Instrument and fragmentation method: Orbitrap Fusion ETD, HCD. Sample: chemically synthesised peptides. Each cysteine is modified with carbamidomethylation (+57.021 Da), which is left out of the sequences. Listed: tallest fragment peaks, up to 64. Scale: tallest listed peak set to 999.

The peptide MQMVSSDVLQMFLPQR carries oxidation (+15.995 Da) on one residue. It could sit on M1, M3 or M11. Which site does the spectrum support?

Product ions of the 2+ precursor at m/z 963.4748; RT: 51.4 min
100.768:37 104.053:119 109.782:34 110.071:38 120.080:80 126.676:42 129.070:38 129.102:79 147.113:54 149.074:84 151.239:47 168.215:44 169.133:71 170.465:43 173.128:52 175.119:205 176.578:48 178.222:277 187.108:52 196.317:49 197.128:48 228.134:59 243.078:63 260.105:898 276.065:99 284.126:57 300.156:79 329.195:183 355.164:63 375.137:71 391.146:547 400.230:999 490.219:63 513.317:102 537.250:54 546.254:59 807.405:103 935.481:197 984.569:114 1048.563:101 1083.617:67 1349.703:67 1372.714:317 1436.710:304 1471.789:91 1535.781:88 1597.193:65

The residue carrying it is M11: MQMVSSDVLQM[Oxidation]FLPQR. Putting the modification on M11 matches b3 at 391.146, y7 at 935.481 and y12 at 1436.710; putting it on M3 does not. b2 at 260.105, b3 at 391.146 and y12 at 1436.710: consistent with M11, not with M1.

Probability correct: 90%
Identified fragments:
y3	400.230
b2	260.105
b3	391.146
y12-CH4SO	1372.714
y12	1436.710
y1	175.119
y7	935.481
imm. M	104.053
y8-CH4SO	984.569
y6	807.405
y4	513.317
y8	1048.563
y13-CH4SO	1471.789
y13	1535.781
imm. F	120.080
y9-CH4SO	1083.617
y11	1349.703
b4	490.219
b2-NH3	243.078
internal VS	187.108